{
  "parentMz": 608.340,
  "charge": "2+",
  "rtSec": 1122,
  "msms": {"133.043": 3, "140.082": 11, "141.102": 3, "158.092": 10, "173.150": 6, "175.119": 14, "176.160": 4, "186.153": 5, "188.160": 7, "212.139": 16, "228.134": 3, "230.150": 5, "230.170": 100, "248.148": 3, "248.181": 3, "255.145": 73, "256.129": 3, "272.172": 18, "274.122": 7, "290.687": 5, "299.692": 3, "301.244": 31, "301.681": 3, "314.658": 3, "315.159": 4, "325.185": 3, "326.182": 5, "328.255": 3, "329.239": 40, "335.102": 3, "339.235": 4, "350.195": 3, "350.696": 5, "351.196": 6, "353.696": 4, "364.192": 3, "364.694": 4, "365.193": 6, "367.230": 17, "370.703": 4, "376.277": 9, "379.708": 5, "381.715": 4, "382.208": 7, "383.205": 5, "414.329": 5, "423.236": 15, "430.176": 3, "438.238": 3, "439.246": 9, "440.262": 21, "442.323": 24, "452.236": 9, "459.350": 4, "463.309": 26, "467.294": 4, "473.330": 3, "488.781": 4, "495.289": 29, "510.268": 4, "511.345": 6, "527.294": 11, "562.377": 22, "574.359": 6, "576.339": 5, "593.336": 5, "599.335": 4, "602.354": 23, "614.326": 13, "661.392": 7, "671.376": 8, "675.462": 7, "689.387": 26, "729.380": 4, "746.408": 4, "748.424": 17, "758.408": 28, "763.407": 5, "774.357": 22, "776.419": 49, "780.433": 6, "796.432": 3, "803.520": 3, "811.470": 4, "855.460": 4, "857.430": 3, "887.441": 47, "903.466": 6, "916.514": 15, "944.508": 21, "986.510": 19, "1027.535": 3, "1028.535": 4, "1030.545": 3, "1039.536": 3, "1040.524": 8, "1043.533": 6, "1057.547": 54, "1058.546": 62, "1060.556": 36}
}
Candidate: (tmt)-VLC(cam)SSPAPR (prob. 99%)
PTMs: a TMT 6/10/11-plex tag on the N-terminus and carbamidomethylation on C3; Chemical formula: C49[13C]4H91N14[15N]O15S; Calculated mass: 1214.6644 Da; From protein: Palmitoyltransferase ZDHHC5 (Zdhhc5, Q2THW7); Position in protein: 243-251; Precursor neutral mass: 1214.665 Da
Ions assigned: 133.043 -> immonium C(cam), 158.092 -> y1-NH3, 175.119 -> y1, 230.170 -> intact tag, 255.145 -> y2-NH3, 256.129 -> internal-SPA, 272.172 -> y2, 274.122 -> internal-LC(cam), 301.244 -> a1, 326.182 -> y3-NH3, 329.239 -> b1, 335.102 -> internal-C(cam)SS, 414.329 -> a2, 423.236 -> y4-NH3, 440.262 -> y4, 442.323 -> b2, 510.268 -> y5-NH3, 527.294 -> y5, 574.359 -> a3, 599.335 -> precursor-H2O++, 602.354 -> b3, 614.326 -> y6, 661.392 -> a4, 671.376 -> b4-H2O, 689.387 -> b4, 748.424 -> a5, 758.408 -> b5-H2O, 774.357 -> y7, 776.419 -> b5, 855.460 -> b6-H2O, 887.441 -> y8, 916.514 -> a7, 944.508 -> b7

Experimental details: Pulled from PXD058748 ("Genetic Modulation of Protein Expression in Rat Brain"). Sample: Rattus norvegicus. The sample: material: whole brain. Enzyme used for proteolysis: trypsin. Instrument: Orbitrap Fusion (fragmentation by HCD).